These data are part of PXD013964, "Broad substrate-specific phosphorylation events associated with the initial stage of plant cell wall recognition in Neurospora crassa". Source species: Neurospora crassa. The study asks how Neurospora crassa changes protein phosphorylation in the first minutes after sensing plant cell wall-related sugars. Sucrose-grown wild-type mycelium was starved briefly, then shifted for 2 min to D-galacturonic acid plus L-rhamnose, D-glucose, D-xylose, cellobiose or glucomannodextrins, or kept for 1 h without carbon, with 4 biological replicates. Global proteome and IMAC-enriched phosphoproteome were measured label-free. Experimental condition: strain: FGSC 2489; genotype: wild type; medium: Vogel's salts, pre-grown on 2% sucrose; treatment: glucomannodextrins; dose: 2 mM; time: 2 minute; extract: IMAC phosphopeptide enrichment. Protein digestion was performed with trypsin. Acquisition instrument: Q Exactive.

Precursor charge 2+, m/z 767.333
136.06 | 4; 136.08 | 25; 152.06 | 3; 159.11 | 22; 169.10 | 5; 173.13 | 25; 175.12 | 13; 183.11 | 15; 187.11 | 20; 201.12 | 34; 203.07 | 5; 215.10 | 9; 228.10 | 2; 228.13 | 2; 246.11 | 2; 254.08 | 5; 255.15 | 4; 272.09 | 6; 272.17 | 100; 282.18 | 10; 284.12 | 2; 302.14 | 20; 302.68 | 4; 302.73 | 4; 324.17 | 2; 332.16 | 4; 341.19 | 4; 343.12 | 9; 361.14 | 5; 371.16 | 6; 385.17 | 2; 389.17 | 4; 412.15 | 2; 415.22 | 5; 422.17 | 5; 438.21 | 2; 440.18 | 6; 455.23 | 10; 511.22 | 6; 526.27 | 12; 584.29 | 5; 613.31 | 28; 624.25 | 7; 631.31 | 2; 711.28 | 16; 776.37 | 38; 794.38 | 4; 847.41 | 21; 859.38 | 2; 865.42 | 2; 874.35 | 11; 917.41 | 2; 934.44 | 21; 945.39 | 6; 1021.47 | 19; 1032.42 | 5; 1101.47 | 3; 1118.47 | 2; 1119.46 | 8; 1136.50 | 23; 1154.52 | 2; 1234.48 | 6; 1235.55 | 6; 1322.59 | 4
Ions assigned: 136.08 (Imm-Y) | 159.11 (internal SV-CO) | 169.10 (internal SV-H2O) | 173.13 (a(2)) | 175.12 (y(1)) | 183.11 (b(2)-H2O) | 187.11 (internal SV) | 201.12 (b(2)) | 203.07 (internal DS) | 215.10 (internal VD) | 228.10 (internal SSA-H2O) | 246.11 (internal SSA) | 255.15 (y(2)-NH3) | 272.17 (y(2)) | 282.18 (b(3)-H2O) | 284.12 (internal SVD-H2O) | 302.14 (internal SVD) | 341.19 (y(3)-H3PO4) | 361.14 (internal DSSA) | 389.17 (internal SVDS) | 415.22 (b(4)) | 455.23 (y(4)-H3PO4) | 526.27 (y(5)-H3PO4) | 613.31 (y(6)-H3PO4) | 624.25 (y(5)) | 711.28 (y(6)) | 776.37 (y(7)-H3PO4) | 847.41 (y(8)-H3PO4) | 874.35 (y(7)) | 934.44 (y(9)-H3PO4) | 945.39 (y(8)) | 1021.47 (y(10)-H3PO4) | 1032.42 (y(9)) | 1119.46 (y(10)) | 1136.50 (y(11)-H3PO4) | 1234.48 (y(11)) | 1235.55 (y(12)-H3PO4) | 1322.59 (y(13)-H3PO4)
Leading candidate: ISVDSSAYSANS[Phospho]PR (0.99)
Chemical formula: C60H97N18O27P | Theoretical neutral mass: 1532.6508 Da | Intensity explained: 86% | Bonds covered: 10 of 13 | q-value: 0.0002 | From protein: Spa2-like protein (spa2, V5IQM7) | Species: Neurospora crassa | Precursor neutral mass: 1532.651 Da | Order taken from the database: I1-S2, A10-S12